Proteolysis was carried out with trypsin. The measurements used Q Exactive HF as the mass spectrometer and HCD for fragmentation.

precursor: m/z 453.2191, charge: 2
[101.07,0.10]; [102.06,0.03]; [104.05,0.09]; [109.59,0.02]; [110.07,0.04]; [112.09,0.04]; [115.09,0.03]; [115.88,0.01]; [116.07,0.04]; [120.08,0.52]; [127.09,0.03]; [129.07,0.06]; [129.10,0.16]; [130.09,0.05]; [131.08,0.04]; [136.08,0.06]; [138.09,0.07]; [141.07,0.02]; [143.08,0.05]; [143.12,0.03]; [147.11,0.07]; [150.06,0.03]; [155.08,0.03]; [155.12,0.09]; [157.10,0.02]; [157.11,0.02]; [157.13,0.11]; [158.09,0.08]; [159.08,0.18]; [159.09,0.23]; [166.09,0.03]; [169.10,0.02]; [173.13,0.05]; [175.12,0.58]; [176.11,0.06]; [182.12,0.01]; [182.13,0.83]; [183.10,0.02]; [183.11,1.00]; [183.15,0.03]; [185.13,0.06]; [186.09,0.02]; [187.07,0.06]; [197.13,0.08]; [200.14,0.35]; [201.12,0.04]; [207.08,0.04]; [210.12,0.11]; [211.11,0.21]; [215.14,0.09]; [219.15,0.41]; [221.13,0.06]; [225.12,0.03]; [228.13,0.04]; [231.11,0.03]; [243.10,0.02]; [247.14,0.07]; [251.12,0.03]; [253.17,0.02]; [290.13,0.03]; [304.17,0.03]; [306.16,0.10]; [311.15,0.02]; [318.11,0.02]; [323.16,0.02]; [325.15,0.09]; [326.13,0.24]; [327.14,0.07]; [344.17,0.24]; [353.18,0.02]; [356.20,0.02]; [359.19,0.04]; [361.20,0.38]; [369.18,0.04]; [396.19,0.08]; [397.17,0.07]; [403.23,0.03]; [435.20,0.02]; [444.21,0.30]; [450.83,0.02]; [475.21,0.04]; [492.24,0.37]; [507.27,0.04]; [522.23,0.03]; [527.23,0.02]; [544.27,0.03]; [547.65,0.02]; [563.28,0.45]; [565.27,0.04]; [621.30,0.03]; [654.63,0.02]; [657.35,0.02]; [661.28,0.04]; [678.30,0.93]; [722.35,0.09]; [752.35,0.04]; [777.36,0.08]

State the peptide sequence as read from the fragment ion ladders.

Precursor record: m/z 453.2191 | charge 2+ | neutral mass 904.424 Da.

y series, read from the C-terminus, starting from water plus a proton (19.018):
y1 175.12: +156.10 = R
y2 361.20: +186.08 = W
y3 492.24: +131.04 = M
y4 563.28: +71.04 = A
y5 678.30: +115.02 = D
Last y ion to MH+: 227.13 = a mass that would fit A + R, or L/I + N, or Q + V

Putting the steps together: (227.13 Da)DAMWR. This is not a full sequence.

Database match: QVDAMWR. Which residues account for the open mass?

QV weighs 227.127, for the gap of 227.13.
Calculated mass 904.423 Da; observed 904.424 Da.

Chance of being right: 99%
Explained peaks:
- 101.07: a1
- 104.05: immonium M
- 112.09: immonium R-NH3
- 157.11: y1-H2O
- 158.09: y1-NH3
- 159.08: DA-CO internal
- 159.09: immonium W
- 175.12: y1
- 187.07: DA internal
- 200.14: a2
- 210.12: b2-H2O
- 211.11: b2-NH3
- 228.13: b2
- 318.11: DAM internal
- 325.15: b3-H2O
- 326.13: b3-NH3
- 344.17: y2-NH3
- 361.20: y2
- 396.19: b4-H2O
- 397.17: b4-NH3
- 444.21: precursor-H2O^2
- 475.21: y3-NH3
- 492.24: y3
- 527.23: b5-H2O
- 563.28: y4
- 661.28: y5-NH3
- 678.30: y5